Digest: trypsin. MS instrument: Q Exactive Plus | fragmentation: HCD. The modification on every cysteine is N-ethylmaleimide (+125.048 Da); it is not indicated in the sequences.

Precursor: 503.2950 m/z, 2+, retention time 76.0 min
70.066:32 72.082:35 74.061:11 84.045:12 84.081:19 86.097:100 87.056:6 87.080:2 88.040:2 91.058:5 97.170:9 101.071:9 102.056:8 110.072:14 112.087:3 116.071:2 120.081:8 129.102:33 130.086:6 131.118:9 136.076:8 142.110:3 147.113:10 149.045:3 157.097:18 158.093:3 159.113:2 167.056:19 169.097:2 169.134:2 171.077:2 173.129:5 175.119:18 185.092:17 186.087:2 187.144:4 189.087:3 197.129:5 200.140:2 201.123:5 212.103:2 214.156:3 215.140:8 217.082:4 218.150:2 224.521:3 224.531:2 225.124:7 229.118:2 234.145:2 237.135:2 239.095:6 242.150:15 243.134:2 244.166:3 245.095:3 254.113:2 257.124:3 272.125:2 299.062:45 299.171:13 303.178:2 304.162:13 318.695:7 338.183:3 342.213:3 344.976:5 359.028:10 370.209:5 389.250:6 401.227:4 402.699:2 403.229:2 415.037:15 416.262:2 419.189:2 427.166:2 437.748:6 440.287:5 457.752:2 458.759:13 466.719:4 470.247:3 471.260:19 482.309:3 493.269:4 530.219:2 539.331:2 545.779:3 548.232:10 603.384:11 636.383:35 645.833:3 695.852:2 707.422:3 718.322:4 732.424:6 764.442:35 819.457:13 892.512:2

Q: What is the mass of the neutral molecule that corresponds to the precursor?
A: In daltons, 1004.575, from (m/z − 1.00728) × 2.

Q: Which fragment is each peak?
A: 175.119: y1, 482.309: y4, 539.331: y5, 636.383: y6, 318.695: y6^2, 707.422: y7, 764.442: y8, 242.150: b2, 299.171: b3, 370.209: b4, 158.093: y1-NH3, 225.124: b2-NH3, 214.156: a2, 342.213: a4, 257.124: internal QGA, 70.066: Imm-P, 84.045: Imm-Q-NH3, 86.097: Imm-L/I, 101.071: Imm-Q, 112.087: Imm-R-NH3

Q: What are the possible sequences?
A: IQGAPGPPIR
Probability: 99%

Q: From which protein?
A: HEAT repeat-containing protein 5A (Heatr5, A0A0B4KGF6), residues 108 to 117; number of other genes with the same peptide: 1.

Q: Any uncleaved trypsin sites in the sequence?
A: Missed cleavages: none.